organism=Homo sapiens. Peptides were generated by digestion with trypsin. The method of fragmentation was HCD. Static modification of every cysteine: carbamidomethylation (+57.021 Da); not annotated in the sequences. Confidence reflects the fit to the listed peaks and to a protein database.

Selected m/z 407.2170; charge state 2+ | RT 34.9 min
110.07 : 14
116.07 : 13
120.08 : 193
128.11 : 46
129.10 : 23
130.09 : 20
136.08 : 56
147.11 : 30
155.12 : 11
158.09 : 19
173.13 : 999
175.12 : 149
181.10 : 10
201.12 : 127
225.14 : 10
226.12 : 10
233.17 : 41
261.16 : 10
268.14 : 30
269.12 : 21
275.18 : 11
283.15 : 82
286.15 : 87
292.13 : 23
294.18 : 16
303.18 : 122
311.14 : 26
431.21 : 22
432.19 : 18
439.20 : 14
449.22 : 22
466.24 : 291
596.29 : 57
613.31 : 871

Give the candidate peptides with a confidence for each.
#1 SLFYQR | 95%

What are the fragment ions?
120.08: imm. F | 136.08: imm. Y | 158.09: y1-17 | 173.13: a2 | 175.12: y1 | 201.12: b2 | 233.17: internal LF-28 | 261.16: internal LF | 283.15: internal FY-28 | 286.15: y2-17 | 292.13: internal YQ | 303.18: y2 | 311.14: internal FY | 439.20: internal FYQ | 449.22: y3-17 | 466.24: y3 | 596.29: y4-17 | 613.31: y4

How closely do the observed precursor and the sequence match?
That is an error of +1.7 ppm, since the calculated m/z is 407.2163.